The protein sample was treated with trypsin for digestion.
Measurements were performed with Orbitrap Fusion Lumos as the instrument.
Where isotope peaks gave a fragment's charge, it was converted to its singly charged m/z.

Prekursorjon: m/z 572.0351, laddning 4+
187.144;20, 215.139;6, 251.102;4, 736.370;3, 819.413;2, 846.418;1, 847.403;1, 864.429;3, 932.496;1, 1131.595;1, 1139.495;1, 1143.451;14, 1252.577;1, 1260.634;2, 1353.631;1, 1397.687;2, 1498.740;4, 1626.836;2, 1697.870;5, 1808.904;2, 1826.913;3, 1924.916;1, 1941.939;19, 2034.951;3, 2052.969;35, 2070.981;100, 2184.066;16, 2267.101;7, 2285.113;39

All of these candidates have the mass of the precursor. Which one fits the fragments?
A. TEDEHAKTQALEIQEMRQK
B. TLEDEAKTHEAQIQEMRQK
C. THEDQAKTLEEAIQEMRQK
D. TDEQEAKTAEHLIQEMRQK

B
How many b and y ions does each candidate match? 4 for A, 14 for B, 4 for C and 4 for D.

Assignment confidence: confident, 99%
Fragment assignments:
a2: 187.144
b2: 215.139
y6: 819.413
y7: 932.496
y9: 1131.595
y10: 1260.634
b12: 1353.631
y11: 1397.687
y12: 1498.740
y13: 1626.836
y14: 1697.870
y15-H2O: 1808.904
y15: 1826.913
y16-NH3: 1924.916
y16: 1941.939
y17-H2O: 2052.969
y17: 2070.981
y18: 2184.066
prec: 2285.113